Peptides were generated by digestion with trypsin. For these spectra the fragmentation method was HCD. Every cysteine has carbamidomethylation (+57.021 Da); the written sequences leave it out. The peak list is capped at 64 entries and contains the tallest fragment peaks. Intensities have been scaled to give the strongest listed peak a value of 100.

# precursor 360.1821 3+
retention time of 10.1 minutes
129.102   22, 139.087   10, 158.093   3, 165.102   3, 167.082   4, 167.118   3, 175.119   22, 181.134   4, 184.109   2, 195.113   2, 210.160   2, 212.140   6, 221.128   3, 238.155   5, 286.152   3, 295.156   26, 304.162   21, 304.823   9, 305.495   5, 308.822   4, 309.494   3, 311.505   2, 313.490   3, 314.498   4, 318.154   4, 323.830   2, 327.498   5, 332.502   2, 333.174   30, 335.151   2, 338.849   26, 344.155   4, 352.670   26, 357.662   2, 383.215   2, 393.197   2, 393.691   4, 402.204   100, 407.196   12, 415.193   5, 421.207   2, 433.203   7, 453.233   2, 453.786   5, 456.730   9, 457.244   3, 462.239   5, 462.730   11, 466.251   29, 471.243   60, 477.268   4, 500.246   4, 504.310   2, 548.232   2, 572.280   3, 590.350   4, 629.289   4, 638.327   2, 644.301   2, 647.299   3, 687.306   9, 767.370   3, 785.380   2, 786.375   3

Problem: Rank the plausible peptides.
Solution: {"M(+15.99)KVDREER": 0.99}

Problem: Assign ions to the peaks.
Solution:
ion	m/z
y1	175.119
y2	304.162
y3	433.203
y4++	295.156
y5++	352.670
y6++	402.204
y7++	466.251
y1-NH3	158.093
y2-H2O	286.152
y3-H2O	415.193
y4-NH3	572.280
y5-NH3	687.306
y5-NH3++	344.155
y6-NH3	786.375
y6-H2O++	393.197
y6-NH3++	393.691
y7-H2O++	457.244
b2-CH4SO	212.140
prec-CH4SO+++	338.849
internal VDRE	500.246

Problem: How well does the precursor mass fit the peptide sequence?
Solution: The expected m/z is 360.1818, making the error +0.7 ppm.

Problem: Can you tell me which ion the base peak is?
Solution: m/z 402.204 represents y6++, namely the last 6 residues (VDREER), charge 2+.